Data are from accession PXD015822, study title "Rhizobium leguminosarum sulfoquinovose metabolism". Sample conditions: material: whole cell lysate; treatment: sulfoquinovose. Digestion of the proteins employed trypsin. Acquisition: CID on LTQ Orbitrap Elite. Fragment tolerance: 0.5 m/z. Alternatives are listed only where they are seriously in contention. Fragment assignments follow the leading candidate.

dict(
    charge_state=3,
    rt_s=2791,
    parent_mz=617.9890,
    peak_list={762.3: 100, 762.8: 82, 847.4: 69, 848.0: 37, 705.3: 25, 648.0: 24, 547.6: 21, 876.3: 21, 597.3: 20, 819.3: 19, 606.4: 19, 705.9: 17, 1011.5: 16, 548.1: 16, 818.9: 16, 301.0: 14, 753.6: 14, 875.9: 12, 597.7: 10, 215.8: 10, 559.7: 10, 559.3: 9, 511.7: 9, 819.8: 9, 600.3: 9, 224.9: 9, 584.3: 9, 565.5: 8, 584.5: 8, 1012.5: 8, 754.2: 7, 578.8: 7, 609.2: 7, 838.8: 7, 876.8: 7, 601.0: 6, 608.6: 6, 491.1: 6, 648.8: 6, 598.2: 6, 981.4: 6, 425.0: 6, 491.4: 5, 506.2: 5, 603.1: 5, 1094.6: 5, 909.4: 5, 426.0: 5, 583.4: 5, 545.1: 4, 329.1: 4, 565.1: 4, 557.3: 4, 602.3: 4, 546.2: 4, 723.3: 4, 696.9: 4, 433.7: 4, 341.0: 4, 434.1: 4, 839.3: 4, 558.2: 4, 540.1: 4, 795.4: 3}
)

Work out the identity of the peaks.
762.3 (y15++) | 847.4 (y17++) | 705.3 (y14++) | 648.0 (y13++) | 547.6 (y11++) | 876.3 (y18++) | 597.3 (y12++) | 819.3 (y16++) | 753.6 (y15-H2O++) | 565.5 (y17+++) | 584.5 (y18+++) | 981.4 (y10) | 491.4 (y10++) | 1094.6 (y11) | 329.1 (b4) | 433.7 (y9++) | 795.4 (y8)

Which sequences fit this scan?
TGGLNDTVIDANHAALAAK, probability 0.99

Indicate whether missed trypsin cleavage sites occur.
It has none.

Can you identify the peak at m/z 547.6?
m/z 547.6, ion y11++, the last 11 residues (IDANHAALAAK), charge 2+.

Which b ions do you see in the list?
b4.